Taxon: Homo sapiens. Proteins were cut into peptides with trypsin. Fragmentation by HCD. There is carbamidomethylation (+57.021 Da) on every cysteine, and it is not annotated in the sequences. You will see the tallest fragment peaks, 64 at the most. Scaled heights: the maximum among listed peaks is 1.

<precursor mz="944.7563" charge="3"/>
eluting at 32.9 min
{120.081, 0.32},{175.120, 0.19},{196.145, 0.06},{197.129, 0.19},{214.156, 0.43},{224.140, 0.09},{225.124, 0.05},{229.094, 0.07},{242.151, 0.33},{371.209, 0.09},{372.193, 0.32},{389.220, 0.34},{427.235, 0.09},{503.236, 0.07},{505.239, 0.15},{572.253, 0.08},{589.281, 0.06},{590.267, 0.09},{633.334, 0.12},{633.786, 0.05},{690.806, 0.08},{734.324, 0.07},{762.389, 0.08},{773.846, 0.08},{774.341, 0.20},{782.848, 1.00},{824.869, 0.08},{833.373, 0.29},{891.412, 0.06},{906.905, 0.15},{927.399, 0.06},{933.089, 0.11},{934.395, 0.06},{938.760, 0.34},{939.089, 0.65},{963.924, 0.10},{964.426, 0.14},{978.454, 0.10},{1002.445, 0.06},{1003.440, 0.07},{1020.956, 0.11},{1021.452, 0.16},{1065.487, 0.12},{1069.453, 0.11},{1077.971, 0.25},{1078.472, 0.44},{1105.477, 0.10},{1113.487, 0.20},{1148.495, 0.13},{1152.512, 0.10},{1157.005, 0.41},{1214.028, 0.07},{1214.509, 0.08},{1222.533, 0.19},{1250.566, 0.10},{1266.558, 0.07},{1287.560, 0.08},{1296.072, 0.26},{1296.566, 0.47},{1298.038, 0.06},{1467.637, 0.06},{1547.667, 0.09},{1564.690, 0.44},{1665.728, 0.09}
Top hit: QLFMSANNNFTPSNNSSSEEKNTDR
Confidence: 99%
Mods: none | Chemical formula: C115H178N36O46S | Calculated mass: 2831.2417 Da | From protein: Cell growth regulator with RING finger domain protein 1 (CGRRF1, Q99675) | Location: 227-251 | Organism: Homo sapiens | Neutral mass: 2831.247 Da
Marked peaks:
175.12 → y1
505.24 → y4
633.33 → y5
891.41 → y7
978.45 → y8
1065.49 → y9
1152.51 → y10
1266.56 → y11
633.79 → y11^2
690.81 → y12^2
1467.64 → y13
734.32 → y13^2
1564.69 → y14
782.85 → y14^2
1665.73 → y15
833.37 → y15^2
906.91 → y16^2
963.92 → y17^2
1020.96 → y18^2
1077.97 → y19^2
1113.49 → y20^2
1157.01 → y21^2
1222.53 → y22^2
1296.07 → y23^2
242.15 → b2
389.22 → b3
1547.67 → y14-NH3
773.85 → y14-H2O^2
774.34 → y14-NH3^2
824.87 → y15-NH3^2
1069.45 → y19-NH3^2
1148.50 → y21-NH3^2
1214.03 → y22-NH3^2
1287.56 → y23-NH3^2
224.14 → b2-H2O
225.12 → b2-NH3
371.21 → b3-H2O
372.19 → b3-NH3
503.24 → b4-NH3
589.28 → b5-H2O
590.27 → b5-NH3
1002.45 → b9-H2O
1003.44 → b9-NH3
1250.57 → b11-H2O
214.16 → a2
938.76 → p-H2O^3
939.09 → p-NH3^3
229.09 → int. NN
120.08 → immonium F
964.43 → y17^2 iso1
1021.45 → y18^2 iso1
1078.47 → y19^2 iso1
1296.57 → y23^2 iso1